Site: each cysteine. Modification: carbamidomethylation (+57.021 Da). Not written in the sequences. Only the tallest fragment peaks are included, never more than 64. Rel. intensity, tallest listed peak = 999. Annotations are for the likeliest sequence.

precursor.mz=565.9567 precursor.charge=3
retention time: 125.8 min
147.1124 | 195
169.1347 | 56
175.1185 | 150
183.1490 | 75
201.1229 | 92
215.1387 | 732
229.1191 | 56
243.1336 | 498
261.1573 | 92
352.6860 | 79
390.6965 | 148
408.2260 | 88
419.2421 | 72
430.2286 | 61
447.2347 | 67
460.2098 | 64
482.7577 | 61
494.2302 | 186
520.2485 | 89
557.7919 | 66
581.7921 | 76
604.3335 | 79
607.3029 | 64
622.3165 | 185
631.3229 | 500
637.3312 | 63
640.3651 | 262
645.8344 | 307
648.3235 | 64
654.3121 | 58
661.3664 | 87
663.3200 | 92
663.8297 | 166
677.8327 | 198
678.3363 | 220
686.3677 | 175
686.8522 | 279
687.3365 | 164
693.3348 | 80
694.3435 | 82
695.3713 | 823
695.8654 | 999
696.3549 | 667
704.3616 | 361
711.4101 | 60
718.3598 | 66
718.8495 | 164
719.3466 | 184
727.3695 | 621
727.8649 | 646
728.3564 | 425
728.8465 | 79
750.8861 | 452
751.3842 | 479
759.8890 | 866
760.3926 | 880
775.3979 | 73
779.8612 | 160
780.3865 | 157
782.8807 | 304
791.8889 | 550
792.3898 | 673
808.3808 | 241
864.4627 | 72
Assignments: y1 147.1124 | y4 494.2302 | y5 607.3029 | y6 704.3616 | y6^2 352.6860 | y7 775.3979 | y12^2 677.8327 | y13^2 727.3695 | y14^2 791.8889 | b2 243.1336 | b7 808.3808 | y4-CH4SO 430.2286 | y6-CH4SO 640.3651 | y6-NH3 687.3365 | y12-CH4SO^2 645.8344 | y13-CH4SO^2 695.3713 | y13-H2O^2 718.3598 | y13-NH3^2 718.8495 | y14-CH4SO^2 759.8890 | y14-H2O^2 782.8807 | a2 215.1387 | y12^2 13C 678.3363 | y13-NH3^2 13C 719.3466 | y13^2 13C 727.8649 | y14-CH4SO^2 13C 760.3926 | y14^2 13C 792.3898
Best match: IEVSVELIAPIAM(ox)EK and a calcium ion in place of two protons (+37.947 Da), position not fixed by the fragments - 0.90
From protein: Elongation factor Tu (tuf, Q6MJ00); Protein's organism: Bdellovibrio bacteriovorus; Measured neutral mass: 1694.848 Da

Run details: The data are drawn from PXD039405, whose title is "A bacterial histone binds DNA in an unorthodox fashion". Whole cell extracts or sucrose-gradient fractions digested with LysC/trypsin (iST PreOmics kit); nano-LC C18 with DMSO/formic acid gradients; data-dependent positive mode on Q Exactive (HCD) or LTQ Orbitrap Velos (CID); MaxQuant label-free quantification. Recorded for this sample: organism: Bdellovibrio bacteriovorus; material: cells; extract: whole cell extract; method: Q Exactive, HCD, 120 min gradient. Proteolytic enzyme: trypsin. Fragmentation used: HCD.